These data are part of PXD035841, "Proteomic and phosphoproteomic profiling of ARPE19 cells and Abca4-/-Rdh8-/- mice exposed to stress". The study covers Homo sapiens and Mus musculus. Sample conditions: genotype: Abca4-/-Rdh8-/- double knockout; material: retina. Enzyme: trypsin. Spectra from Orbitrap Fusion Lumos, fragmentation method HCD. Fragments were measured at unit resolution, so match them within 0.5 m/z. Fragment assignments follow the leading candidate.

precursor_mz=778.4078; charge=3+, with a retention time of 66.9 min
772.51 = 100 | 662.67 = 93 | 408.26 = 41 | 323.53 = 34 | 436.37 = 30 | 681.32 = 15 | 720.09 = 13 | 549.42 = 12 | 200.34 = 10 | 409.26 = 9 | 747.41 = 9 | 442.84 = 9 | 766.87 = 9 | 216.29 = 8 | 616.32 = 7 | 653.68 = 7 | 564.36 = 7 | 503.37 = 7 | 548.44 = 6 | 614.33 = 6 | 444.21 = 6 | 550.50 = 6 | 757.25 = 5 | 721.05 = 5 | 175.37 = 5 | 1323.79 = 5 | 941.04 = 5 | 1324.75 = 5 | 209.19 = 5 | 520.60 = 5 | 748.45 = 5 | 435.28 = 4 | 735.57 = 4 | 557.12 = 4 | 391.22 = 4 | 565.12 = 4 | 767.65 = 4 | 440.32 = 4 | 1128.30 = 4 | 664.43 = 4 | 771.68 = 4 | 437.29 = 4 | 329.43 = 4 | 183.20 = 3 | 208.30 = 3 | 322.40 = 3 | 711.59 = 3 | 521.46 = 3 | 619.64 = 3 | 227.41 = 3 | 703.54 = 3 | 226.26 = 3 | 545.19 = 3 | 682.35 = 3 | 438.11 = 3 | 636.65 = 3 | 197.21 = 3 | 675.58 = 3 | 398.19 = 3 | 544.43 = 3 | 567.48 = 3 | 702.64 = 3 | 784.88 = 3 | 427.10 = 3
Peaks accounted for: 175.37 [y1 +R], 503.37 [y4 +NTI], 616.32 [y5 +L], 747.41 [y6 +M], 442.84 [y7^2 +H], 614.33 [y10^2 +VN(+0.98)E], 662.67 [y11^2 +P], 720.09 [y12^2 +D], 941.04 [y16^2], 226.26 [b2 +QP], 209.19 [b2-NH3], 435.28 [b4-H2O], 548.44 [b5-H2O], 549.42 [b5-NH3], 436.37 [b4-NH3 or y11-H2O^3], 772.51 [prec-H2O^3], 550.50 [b5-NH3+i], 748.45 [y6+i]
Best candidate: QPNIISQLDPVN(+0.98)EHMLNTIR
Chance of being right: 0.65
Lower-ranked matches: QPNIISQLDPVNEHMLNTIR via the M+1 peak 0.25
A deamidated peptide is hard to tell from a heavier isotope of the unmodified one.
Source protein: ATP-dependent RNA helicase A (Dhx9, O70133); Precursor neutral mass: 2332.202 Da